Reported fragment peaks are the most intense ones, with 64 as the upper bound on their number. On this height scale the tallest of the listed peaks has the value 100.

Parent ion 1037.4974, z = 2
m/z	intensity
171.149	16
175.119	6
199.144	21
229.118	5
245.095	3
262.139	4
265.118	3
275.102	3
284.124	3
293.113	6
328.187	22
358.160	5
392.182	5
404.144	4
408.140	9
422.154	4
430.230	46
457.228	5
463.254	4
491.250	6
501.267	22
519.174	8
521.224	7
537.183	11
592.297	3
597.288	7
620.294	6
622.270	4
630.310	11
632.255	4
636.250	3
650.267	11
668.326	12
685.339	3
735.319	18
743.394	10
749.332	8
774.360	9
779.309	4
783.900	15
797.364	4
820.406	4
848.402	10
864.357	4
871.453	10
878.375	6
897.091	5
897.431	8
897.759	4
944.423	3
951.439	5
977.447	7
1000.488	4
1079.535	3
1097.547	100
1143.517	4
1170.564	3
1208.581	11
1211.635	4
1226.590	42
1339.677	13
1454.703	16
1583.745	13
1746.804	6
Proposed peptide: VVEYEDIEPEGALEAPADK, confident
Mods: none; Explained intensity: 78%; Backbone bonds with an ion: 14 of 18; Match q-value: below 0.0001; Precursor neutral mass: 2072.980 Da; Residues the ladder does not order: G11-A12, P16-A17, D18-K19
Explained peaks:
171.149	16	a2
175.119	6	?
199.144	21	b2
229.118	5	VE internal
245.095	3	?
262.139	4	y2
265.118	3	EY-CO internal
275.102	3	EY-H2O internal
284.124	3	PEG internal
293.113	6	EY internal
328.187	22	b3
358.160	5	EDI internal
392.182	5	VEY internal
404.144	4	EYE-H2O internal
408.140	9	YED internal
422.154	4	EYE internal
430.230	46	y4
457.228	5	?
463.254	4	a4
491.250	6	b4
501.267	22	y5
519.174	8	?
521.224	7	VEYE internal
537.183	11	EYED internal
592.297	3	a5
597.288	7	PEGALE internal
620.294	6	b5
622.270	4	?
630.310	11	y6
632.255	4	?
636.250	3	?
650.267	11	?
668.326	12	?
685.339	3	?
735.319	18	b6
743.394	10	y7
749.332	8	?
774.360	9	?
779.309	4	?
783.900	15	?
797.364	4	?
820.406	4	a7
848.402	10	b7
864.357	4	?
871.453	10	y9
878.375	6	?
897.091	5	?
897.431	8	?
897.759	4	?
944.423	3	?
951.439	5	?
977.447	7	b8
1000.488	4	y10
1079.535	3	y11-H2O
1097.547	100	y11
1143.517	4	?
1170.564	3	?
1208.581	11	y12-H2O
1211.635	4	?
1226.590	42	y12
1339.677	13	y13
1454.703	16	y14
1583.745	13	y15
1746.804	6	y16

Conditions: Sampled organism(s): Drosophila melanogaster. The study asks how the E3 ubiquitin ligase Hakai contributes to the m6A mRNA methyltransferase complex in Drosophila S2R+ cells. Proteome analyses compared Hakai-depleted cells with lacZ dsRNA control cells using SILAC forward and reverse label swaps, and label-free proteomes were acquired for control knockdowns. S2R+ cells depleted by dsRNA over 6 days, MG132 for 6 h before RIPA lysis; SILAC heavy/light lysates mixed 1:1, in-gel trypsin digestion, C18 StageTips; LC-MS/MS on Q Exactive Plus, MaxQuant quantification. Proteolytic enzyme: trypsin. Fragment spectra were generated by HCD and measured on Q Exactive Plus.